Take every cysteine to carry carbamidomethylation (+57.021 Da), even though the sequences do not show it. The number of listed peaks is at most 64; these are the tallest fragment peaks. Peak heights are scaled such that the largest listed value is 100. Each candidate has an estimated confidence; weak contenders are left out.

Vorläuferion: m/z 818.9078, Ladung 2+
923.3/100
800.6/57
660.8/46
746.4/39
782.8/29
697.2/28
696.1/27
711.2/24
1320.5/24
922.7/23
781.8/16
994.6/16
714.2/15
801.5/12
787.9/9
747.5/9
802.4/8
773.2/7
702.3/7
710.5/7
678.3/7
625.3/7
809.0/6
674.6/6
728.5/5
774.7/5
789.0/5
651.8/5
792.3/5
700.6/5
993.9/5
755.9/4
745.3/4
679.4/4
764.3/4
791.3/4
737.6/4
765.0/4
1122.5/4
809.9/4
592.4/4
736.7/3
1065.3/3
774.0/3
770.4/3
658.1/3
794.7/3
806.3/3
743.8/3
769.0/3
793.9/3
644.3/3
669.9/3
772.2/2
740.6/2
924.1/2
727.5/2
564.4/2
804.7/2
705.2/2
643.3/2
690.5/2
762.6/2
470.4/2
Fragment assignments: 658.1: y6; 923.3: y9 +PPA; 994.6: y10 +A; 1065.3: y11 +A; 1122.5: y12 +G; 1320.5: y14 +PT; 660.8: y14(2+); 643.3: b7; 714.2: b8 +A; 625.3: b7-H2O; 696.1: b8-H2O; 697.2: b8-NH3; 711.2: y7-H2O or y15(2+); 924.1: y9 M+1
Top hit: NTTPTGAAPPAGMTSTR[+6.0201] (prob. 99%)
Molecular formula: C60[13C]6H111N21O25S | Organism: Mus musculus | Residues whose order the peaks leave open: N1-T3, P4-T5, P9-A11, G12-R17

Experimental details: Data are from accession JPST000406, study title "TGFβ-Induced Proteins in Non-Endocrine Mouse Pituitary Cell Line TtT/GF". The origin of the sample is Mus musculus. The study asks which proteins are induced by TGFβ in the mouse pituitary cell line TtT/GF, which has folliculostellate and pericyte-like properties. SILAC was used: vehicle-treated cells in light medium were mixed with heavy-labelled cells treated with TGFβ or with the TGFβ receptor I inhibitor SB431542, in three experiments, with fractionated samples measured twice. For digestion, trypsin was used. Mass spectrometer used: LTQ Orbitrap. Expect fragment mass errors of up to 0.5 m/z.